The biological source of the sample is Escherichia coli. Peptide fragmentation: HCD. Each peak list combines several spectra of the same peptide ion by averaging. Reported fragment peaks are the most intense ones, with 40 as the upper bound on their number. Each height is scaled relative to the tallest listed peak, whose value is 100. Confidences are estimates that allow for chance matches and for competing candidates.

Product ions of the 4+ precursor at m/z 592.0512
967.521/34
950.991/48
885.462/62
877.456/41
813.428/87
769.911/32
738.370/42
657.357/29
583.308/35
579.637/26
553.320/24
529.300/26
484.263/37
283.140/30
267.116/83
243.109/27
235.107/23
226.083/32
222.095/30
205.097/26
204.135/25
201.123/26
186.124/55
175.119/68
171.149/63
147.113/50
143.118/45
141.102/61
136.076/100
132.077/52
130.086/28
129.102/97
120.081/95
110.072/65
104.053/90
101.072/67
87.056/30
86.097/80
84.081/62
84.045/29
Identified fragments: 175.119 y1 +R, 769.911 y14^2, 813.428 y15^2 +S, 877.456 y16^2 +Q, 950.991 y17^2 +F, 267.116 a2, 84.045 immonium E-18, 84.081 immonium K-17, 101.072 immonium Q, 104.053 immonium M, 110.072 immonium H, 120.081 immonium F, 136.076 immonium Y
Match: MYAVFQSGGKQHRVSEGQTVR - 0.90
Modified residues: none
Elemental formula: C101H161N33O31S
Theoretical neutral mass: 2364.1757 Da
Matched intensity: 44%
Bond coverage: 5 of 20
Residues the ladder does not order: M1-V4, G8-V20